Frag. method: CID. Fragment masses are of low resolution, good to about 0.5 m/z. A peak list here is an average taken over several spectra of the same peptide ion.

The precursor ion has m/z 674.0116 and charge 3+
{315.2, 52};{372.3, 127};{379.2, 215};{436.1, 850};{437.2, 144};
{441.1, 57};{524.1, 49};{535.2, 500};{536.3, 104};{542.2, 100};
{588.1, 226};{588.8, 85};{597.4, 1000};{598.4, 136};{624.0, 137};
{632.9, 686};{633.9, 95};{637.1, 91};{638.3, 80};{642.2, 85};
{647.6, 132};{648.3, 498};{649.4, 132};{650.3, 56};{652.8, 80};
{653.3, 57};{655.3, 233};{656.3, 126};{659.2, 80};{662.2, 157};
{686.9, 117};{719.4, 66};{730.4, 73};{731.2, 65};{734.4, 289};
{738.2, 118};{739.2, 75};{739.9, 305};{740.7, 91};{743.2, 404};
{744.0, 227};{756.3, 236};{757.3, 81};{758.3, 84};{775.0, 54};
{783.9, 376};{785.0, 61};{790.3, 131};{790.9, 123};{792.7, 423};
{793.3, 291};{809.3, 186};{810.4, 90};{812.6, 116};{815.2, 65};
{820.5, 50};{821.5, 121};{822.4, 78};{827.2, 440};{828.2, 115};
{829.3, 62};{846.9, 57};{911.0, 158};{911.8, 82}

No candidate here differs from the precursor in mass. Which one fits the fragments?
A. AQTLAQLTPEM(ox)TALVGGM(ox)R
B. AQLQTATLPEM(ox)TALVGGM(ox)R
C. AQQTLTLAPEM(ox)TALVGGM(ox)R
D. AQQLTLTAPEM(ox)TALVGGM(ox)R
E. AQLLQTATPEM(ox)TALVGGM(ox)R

The answer is D. Count the b and y ions that match: 10 for A, 13 for B, 14 for C, 17 for D and 11 for E.

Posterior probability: 99%
Peak assignments:
379.2: y3
436.1: y4
535.2: y5
648.3: y6
719.4: y7
820.5: y8
597.4: y11(2+)
632.9: y12(2+)
739.9: y14(2+)
790.3: y15(2+)
846.9: y16(2+)
911.0: y17(2+)
441.1: b4
542.2: b5
655.3: b6
756.3: b7
686.9: b13(2+)
743.2: b14(2+)
792.7: b15(2+)
821.5: b16(2+)
734.4: b14-18(2+)
783.9: b15-18(2+)
437.2: y4 M+1
536.3: y5 M+1
649.4: y6 M+1
656.3: b6 M+1
757.3: b7 M+1